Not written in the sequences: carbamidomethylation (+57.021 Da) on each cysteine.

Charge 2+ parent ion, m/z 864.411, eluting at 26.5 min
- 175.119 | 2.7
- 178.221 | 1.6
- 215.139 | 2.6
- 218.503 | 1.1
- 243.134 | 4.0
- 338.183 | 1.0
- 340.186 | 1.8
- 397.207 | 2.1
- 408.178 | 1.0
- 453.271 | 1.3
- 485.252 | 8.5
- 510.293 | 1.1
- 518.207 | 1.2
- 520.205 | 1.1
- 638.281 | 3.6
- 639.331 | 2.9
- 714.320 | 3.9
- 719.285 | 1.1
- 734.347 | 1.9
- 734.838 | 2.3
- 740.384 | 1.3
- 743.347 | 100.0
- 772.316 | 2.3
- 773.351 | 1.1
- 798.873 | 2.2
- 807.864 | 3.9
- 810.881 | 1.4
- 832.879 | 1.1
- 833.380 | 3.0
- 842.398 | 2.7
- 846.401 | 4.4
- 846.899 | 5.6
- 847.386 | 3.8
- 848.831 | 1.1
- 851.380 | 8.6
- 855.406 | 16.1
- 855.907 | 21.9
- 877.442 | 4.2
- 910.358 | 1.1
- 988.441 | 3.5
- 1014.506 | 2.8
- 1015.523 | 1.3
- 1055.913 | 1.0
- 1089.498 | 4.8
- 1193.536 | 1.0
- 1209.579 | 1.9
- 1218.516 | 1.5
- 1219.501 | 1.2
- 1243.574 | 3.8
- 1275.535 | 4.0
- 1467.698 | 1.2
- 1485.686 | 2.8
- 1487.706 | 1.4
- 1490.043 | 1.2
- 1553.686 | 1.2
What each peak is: [(743.347, "y(12)^2"), (855.907, "parent-NH3^2"), (855.406, "parent-H2O^2"), (851.380, "y(6)"), (485.252, "y(3)"), (1089.498, "y(8)"), (877.442, "b(8)"), (243.134, "b(2)"), (807.864, "y(13)^2"), (714.320, "y(5)"), (1243.574, "b(11)"), (638.281, "y(10)^2"), (988.441, "y(7)"), (639.331, "b(6)"), (1014.506, "b(9)"), (1485.686, "y(12)"), (175.119, "y(1)"), (215.139, "a(2)"), (734.838, "y(12)-NH3^2"), (397.207, "int EPLG"), (734.347, "y(12)-H2O^2"), (340.186, "b(3)"), (1218.516, "y(9)"), (740.384, "b(7)"), (453.271, "b(4)"), (510.293, "b(5)"), (338.183, "y(2)")]
Best match: LEPLGETHHNDFYR, 99%
Modified residues: none | Molecular formula: C77H110N22O24 | Theoretical neutral mass: 1726.8063 Da | Neutral mass: 1726.807 Da | Residues the ladder does not order: N10-D11

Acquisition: Recorded for this sample: run type: standard. Spectra were acquired by HCD fragmentation. These are synthetic peptides, not a digest.